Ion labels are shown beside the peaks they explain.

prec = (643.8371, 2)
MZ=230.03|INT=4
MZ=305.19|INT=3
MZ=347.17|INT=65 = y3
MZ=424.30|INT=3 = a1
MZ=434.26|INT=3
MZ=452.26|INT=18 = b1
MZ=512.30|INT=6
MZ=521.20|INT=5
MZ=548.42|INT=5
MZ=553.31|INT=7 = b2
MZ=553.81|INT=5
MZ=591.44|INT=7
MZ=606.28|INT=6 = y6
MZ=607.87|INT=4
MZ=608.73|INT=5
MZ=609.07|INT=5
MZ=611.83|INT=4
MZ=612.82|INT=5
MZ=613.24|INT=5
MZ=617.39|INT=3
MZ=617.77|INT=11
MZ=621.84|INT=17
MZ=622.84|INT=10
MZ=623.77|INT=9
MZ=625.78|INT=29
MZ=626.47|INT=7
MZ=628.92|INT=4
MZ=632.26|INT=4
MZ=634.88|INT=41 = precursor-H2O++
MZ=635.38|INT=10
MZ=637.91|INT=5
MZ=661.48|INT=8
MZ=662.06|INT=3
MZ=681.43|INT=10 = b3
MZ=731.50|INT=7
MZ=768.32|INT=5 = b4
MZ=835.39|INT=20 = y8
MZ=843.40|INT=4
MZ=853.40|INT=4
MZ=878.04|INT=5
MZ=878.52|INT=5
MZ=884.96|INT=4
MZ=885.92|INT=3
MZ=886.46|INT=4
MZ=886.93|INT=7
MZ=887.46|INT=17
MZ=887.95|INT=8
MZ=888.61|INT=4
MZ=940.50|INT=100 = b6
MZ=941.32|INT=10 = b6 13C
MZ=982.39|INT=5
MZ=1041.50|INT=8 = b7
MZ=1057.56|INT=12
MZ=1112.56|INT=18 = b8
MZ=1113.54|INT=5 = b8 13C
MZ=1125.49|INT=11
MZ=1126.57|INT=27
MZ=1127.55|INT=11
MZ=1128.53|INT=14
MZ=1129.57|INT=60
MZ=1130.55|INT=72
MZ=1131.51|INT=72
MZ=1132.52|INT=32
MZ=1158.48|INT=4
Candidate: [+304.2071]-FTQSGDTAR (prob. 99%)
Formula: C48[13C]7H88N14[15N]2O19; Theoretical neutral mass: 1285.6587 Da; Intensity explained: 35%; Bonds covered: 7 of 8; Observed mass: 1285.660 Da; Stretches of unproven order: G5-D6

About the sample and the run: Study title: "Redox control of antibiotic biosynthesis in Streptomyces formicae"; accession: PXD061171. The sample was sourced from Streptomyces formicae. Sample conditions: material: whole-cell biomass; medium: SFM agar; time: 5 days growth. Proteins were cut into peptides with trypsin. Instrument: Orbitrap Eclipse (fragmentation by CID). MS2 resolution: low (0.5 m/z tolerance).